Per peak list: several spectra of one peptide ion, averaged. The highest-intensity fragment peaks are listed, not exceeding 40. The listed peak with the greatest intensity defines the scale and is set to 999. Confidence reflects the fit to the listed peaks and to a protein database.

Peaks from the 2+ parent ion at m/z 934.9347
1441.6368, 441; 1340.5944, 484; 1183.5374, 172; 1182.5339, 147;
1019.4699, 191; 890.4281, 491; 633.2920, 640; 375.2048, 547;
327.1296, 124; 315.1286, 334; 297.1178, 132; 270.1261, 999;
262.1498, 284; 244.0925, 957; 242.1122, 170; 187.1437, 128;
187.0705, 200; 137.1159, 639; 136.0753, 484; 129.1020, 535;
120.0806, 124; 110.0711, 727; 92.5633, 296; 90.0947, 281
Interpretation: ADGALTGTYESAVGNAESR
Estimated confidence: 99%
Modified residues: none | Chemical formula: C76H121N23O32 | Monoisotopic mass: 1867.8548 Da | Share of listed intensity explained: 52% | Residues the ladder does not order: A1-D2, G7-T8, S11-V13, G14-E17, S18-R19
Peak annotations: 136.0753 imm(Y), 187.0705 b2+, 244.0925 b3+, 262.1498 y2+, 297.1178 b4-H2O+, 315.1286 b4+, 633.2920 y6+, 890.4281 y9+, 1019.4699 y10+, 1182.5339 y11+, 1183.5374 y11+ M+1, 1340.5944 y13+, 1441.6368 y14+

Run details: The sample is from Escherichia coli. The peptide ions were fragmented by HCD.